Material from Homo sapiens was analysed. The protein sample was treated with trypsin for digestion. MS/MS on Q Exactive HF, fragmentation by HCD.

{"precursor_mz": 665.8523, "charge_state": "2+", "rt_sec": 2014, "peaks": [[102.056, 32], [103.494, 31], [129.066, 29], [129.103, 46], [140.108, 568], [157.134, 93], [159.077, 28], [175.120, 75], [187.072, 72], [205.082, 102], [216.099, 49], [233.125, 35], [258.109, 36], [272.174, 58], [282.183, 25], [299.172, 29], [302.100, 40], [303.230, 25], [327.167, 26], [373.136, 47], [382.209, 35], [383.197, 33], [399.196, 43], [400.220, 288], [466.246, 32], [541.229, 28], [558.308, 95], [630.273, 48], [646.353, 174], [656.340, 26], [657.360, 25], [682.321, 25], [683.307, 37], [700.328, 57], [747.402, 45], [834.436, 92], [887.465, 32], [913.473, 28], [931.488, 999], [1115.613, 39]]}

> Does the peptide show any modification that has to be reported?
Yes. Modification list: propionylation on K3.

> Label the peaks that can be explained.
175.120: y1 +R, 646.353: y6, 747.402: y7 +T, 834.436: y8 +S, 931.488: y9 +P, 466.246: y9(2+), 1115.613: y10 +K[+56.0262], 558.308: y10(2+), 216.099: b2 +TN, 400.220: b3 +K[+56.0262], 913.473: y9-H2O, 382.209: b3-H2O, 383.197: b3-NH3, 282.183: int K[+56.0262]P, 299.172: int NK[+56.0262]

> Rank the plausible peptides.
1) TNK[+56.0262]PSTPTTATR - 90%

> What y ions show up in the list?
y1, y6, y7, y8, y9 and y10.

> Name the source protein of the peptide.
Spastin (SPAST, Q9UBP0), residues 298 to 309.